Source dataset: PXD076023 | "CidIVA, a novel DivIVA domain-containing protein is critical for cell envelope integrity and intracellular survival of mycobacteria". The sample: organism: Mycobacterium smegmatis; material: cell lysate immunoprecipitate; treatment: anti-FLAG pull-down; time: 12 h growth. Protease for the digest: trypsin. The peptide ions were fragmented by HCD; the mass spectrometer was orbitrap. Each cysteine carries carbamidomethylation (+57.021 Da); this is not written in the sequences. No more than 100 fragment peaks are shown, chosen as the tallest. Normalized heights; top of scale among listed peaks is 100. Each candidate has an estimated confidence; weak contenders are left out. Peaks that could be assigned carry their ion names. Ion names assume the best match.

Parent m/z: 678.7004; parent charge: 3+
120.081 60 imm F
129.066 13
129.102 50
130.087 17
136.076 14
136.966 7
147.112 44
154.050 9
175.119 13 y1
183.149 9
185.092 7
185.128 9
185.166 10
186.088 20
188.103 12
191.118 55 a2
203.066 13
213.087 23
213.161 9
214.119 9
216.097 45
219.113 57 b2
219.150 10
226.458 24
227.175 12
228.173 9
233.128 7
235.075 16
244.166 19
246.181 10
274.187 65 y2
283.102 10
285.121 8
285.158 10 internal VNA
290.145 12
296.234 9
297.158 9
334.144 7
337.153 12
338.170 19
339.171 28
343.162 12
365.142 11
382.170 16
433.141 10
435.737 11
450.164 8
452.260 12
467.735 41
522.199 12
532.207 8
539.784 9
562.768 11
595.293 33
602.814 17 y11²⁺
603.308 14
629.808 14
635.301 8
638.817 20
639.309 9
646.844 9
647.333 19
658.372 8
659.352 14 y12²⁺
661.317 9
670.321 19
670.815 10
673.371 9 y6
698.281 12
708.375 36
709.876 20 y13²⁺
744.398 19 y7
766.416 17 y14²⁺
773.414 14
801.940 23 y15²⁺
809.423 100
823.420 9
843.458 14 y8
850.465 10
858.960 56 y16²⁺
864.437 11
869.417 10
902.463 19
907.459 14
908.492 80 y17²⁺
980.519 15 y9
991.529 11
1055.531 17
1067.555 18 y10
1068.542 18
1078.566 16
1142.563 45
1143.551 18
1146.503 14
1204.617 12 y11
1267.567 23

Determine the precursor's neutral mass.
Computed: 2033.079 Da. Method: (m/z − 1.00728) × 3.

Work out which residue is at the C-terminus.
Arginine, written R.

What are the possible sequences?
AFVNALTLHSHVANIGDVR (very high)

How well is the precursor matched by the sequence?
The deviation from the calculated m/z of 678.7008 is -0.6 ppm.

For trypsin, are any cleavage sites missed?
None were missed.

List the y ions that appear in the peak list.
y1, y2, y6, y7, y8, y9, y10, y11, y12, y13, y14, y15, y16 and y17.